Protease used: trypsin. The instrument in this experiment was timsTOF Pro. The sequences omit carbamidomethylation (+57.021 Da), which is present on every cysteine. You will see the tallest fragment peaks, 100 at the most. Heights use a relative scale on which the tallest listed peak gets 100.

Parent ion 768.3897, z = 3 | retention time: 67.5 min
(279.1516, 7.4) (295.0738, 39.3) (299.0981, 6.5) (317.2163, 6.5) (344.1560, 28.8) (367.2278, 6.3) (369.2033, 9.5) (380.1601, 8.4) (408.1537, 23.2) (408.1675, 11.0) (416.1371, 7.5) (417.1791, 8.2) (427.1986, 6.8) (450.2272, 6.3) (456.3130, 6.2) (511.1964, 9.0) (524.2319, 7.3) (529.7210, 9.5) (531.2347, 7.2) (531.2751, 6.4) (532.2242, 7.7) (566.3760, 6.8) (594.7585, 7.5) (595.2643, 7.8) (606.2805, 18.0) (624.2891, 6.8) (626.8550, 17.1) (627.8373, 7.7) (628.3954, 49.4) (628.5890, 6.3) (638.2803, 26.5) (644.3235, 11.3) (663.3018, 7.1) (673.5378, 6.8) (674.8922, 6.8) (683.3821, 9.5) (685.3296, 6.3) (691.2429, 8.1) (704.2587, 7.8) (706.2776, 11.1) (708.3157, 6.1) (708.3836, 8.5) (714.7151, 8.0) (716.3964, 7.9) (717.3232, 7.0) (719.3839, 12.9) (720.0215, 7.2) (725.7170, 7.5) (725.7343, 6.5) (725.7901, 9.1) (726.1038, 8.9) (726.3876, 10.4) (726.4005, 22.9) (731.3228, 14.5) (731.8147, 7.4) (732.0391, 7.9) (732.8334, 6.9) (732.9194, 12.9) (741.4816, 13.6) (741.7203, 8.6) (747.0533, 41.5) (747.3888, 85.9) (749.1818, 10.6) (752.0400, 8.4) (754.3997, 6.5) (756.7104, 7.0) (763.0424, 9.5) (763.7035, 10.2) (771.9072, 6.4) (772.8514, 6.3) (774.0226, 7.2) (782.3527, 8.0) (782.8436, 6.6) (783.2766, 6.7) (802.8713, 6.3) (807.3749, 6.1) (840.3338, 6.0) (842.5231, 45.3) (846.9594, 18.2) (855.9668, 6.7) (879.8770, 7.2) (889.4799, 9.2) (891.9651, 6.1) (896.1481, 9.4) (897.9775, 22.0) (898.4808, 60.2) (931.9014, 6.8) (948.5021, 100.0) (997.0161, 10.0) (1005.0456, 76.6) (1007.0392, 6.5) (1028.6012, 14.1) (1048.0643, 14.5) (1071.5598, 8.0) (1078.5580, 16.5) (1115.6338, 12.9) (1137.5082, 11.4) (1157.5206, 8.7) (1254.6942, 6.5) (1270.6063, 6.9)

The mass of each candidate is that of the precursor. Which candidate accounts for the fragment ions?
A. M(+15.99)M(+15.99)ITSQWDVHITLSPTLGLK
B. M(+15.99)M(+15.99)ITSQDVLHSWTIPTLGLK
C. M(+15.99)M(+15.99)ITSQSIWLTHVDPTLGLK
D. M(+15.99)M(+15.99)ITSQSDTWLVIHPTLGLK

M(+15.99)M(+15.99)ITSQDVLHSWTIPTLGLK, labeled B. A count of matched b and y ions gives 8 for A, 15 for B, 8 for C and 8 for D.

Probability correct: 99%
Peaks accounted for:
b2: 295.0738
y3: 317.2163
a3: 380.1601
b3: 408.1537
b10(2+): 594.7585
b10(2+) isotope: 595.2643
y11(2+): 626.8550
y6: 628.3954
b11(2+): 638.2803
y12(2+): 683.3821
b6-18: 706.2776
b12(2+): 731.3228
y13(2+): 732.9194
y7: 741.4816
parent-64(3+): 747.0533
parent-64(3+) isotope: 747.3888
b13-18(2+): 772.8514
y8: 842.5231
y16-17(2+): 889.4799
y16(2+): 897.9775
y17(2+): 948.5021
y18(2+): 1005.0456
y9: 1028.6012
y19(2+): 1078.5580
y10: 1115.6338